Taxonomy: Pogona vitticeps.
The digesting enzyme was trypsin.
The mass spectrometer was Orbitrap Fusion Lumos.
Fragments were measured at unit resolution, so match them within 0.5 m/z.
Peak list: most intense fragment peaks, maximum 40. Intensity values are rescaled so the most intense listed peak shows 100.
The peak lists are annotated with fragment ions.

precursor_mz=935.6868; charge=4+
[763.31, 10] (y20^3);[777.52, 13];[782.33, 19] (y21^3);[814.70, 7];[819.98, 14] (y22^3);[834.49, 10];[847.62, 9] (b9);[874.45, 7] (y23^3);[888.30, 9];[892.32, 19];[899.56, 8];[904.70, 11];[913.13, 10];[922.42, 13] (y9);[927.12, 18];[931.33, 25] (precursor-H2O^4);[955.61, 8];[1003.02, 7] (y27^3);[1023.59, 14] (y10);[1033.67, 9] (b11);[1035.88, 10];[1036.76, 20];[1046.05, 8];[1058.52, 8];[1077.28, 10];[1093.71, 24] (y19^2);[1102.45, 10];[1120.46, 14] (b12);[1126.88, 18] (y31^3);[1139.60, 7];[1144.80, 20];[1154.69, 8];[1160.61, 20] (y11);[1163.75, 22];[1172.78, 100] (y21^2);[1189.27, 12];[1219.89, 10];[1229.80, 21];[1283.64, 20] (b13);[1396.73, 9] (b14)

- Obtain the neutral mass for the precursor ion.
  In daltons, 3738.718, from (m/z − 1.00728) × 4.

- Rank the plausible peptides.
  SSSTGGEKLGESYIGTDC[+57.0215]EDIHQKHTSGAQSGIFR
Confidence: very high, 99%

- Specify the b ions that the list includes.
  b9, b11, b12, b13 and b14.

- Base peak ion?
  The ion at m/z 1172.78 is y21^2, corresponding to the last 21 residues (GTDCEDIHQKHTSGAQSGIFR), charge 2+.

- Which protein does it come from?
  Fibrinogen alpha chain (FGA, A0A6J0SKZ0), residues 504 to 538.

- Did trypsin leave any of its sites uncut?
  Yes; the enzyme missed 2, after K8 and K24.